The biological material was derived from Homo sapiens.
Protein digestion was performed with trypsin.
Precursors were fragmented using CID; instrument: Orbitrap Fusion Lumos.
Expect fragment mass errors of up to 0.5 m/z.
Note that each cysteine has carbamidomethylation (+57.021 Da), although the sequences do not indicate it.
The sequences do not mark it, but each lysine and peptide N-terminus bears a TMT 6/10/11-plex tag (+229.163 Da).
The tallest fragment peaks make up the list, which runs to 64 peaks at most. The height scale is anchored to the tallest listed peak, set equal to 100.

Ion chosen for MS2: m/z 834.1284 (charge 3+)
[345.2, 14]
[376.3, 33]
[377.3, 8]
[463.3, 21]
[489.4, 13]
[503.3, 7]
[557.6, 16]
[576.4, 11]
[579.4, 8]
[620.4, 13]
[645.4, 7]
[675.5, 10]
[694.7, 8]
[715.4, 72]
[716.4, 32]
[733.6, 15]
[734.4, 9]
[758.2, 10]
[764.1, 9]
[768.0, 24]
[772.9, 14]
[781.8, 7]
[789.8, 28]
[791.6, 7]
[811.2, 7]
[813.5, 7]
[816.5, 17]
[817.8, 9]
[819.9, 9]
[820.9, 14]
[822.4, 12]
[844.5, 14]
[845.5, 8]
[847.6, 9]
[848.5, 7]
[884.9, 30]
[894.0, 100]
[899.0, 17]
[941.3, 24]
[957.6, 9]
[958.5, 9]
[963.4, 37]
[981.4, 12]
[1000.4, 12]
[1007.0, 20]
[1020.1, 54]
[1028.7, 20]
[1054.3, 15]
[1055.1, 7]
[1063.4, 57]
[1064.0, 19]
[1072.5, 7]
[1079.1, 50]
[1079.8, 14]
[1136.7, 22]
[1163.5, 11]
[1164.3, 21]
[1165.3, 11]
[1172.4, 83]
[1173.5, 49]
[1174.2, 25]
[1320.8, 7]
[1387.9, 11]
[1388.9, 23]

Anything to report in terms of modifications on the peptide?
No.

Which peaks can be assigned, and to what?
376.3  y1 +K
489.4  y2 +L
620.4  y3 +M
733.6  y4 +L
847.6  y5 +N
1387.9  y10
694.7  y10 2+
772.9  y11 2+ +R
894.0  y13 2+ +EL
1079.1  y17 2+
345.2  b1 +D
503.3  b3 +TG
715.4  b5 +PD
844.5  b6 +E
557.6  b8 2+ +LR
941.3  b15 2+
1007.0  b16 2+ +M
1063.4  b17 2+ +L
958.5  y6-NH3
957.6  b7 or y6-H2O
377.3  y1 isotope
716.4  b5 isotope
734.4  y4 isotope
845.5  b6 isotope

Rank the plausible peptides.
1. DTGPDELRPMLAQNLMLK [confident, 99%]

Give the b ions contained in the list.
b1, b3, b5, b6, b8, b15, b16 and b17.

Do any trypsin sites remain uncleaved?
There are none.

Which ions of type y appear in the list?
y1, y2, y3, y4, y5, y10, y11, y13 and y17.

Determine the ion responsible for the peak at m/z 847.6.
Ion y5 is the peak at m/z 847.6: the last 5 residues (NLMLK), charge 1+.